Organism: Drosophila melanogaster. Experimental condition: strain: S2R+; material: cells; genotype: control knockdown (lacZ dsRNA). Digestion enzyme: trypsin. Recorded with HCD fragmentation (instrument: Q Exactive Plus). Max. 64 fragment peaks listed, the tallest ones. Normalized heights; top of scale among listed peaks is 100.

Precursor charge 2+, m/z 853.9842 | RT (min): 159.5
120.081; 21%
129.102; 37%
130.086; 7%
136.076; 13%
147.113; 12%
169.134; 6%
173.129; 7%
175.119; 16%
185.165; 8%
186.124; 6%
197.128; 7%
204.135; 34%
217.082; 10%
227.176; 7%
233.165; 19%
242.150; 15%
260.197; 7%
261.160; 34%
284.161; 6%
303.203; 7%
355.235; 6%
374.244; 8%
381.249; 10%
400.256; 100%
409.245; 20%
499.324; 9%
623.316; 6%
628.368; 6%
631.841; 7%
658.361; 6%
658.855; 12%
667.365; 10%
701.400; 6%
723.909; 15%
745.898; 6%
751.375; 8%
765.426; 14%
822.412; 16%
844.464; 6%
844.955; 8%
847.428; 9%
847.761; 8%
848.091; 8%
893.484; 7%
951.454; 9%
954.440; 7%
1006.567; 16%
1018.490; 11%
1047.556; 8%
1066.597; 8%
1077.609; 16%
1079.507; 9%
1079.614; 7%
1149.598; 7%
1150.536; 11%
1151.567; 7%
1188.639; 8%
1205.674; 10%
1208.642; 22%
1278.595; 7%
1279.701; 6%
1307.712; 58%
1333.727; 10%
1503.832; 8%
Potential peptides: {"FLLQQALQHEVPVGK": 0.99}
PTMs: none | Theoretical neutral mass: 1705.9515 Da | Backbone bonds with an ion: 13 of 14 | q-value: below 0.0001 | Source protein: DNA repair endonuclease XPF (mei-9, Q24087) | Measured neutral mass: 1705.954 Da | Stretches of unproven order: F1-L2
Peak annotations: [(147.113, "y1"), (204.135, "y2"), (303.203, "y3"), (400.256, "y4"), (499.324, "y5"), (628.368, "y6"), (765.426, "y7"), (893.484, "y8"), (1006.567, "y9"), (1077.609, "y10"), (1205.674, "y11"), (1333.727, "y12"), (667.365, "y12^2+"), (723.909, "y13^2+"), (261.160, "b2"), (374.244, "b3"), (701.400, "b6"), (1208.642, "b10"), (1307.712, "b11"), (1503.832, "b13"), (129.102, "y1-H2O"), (130.086, "y1-NH3"), (186.124, "y2-H2O"), (1188.639, "y11-NH3"), (658.361, "y12-H2O^2+"), (658.855, "y12-NH3^2+"), (233.165, "a2"), (169.134, "VP-CO internal"), (197.128, "VP internal"), (227.176, "LL internal"), (242.150, "LQ internal"), (355.235, "LLQ internal"), (120.081, "imm F")]